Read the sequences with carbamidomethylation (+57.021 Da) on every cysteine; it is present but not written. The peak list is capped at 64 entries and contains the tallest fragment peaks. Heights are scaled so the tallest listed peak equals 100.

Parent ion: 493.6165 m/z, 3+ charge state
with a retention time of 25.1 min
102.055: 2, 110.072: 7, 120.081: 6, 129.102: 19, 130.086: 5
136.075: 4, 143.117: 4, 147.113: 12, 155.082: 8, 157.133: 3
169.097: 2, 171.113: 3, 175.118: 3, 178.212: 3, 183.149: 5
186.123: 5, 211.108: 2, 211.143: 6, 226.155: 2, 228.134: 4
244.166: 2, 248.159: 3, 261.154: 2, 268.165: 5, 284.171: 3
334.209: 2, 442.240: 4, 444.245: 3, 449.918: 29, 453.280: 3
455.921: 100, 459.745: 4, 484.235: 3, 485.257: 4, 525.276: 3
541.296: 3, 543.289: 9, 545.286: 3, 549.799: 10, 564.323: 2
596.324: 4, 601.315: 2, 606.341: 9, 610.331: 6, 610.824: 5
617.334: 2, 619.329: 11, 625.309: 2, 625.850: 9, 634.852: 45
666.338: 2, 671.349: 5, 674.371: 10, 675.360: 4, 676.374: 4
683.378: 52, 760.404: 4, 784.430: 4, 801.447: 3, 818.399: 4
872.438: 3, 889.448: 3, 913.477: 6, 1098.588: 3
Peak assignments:
147.113	y1 +K
284.171	y2 +H
442.240	y4 +GT
543.289	y5 +T
671.349	y6 +Q
784.430	y7 +L
913.477	y8 +E
1098.588	y10 +GK
549.799	y10²⁺
606.341	y11²⁺ +L
634.852	y12²⁺ +G
683.378	y13²⁺ +P
455.921	y13³⁺
211.143	b2 +IP
268.165	b3 +G
129.102	y1-H2O
130.086	y1-NH3
525.276	y5-H2O
625.850	y12-H2O²⁺
674.371	y13-H2O²⁺
183.149	a2
143.117	internal-GL-CO
155.082	internal-PG
171.113	internal-GL
186.123	internal-GK
228.134	internal-GLG
453.280	internal-PGLGK
102.055	E immonium
110.072	H immonium
Best hit: IPGLGKELQTGTHK
Probability correct: 0.99
PTMs: none; Share of listed intensity explained: 72%; Bond coverage: 11 of 13; Observed mass: 1477.828 Da

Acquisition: Recorded with HCD fragmentation (instrument: Orbitrap Fusion ETD). The sample consists of synthetic peptides.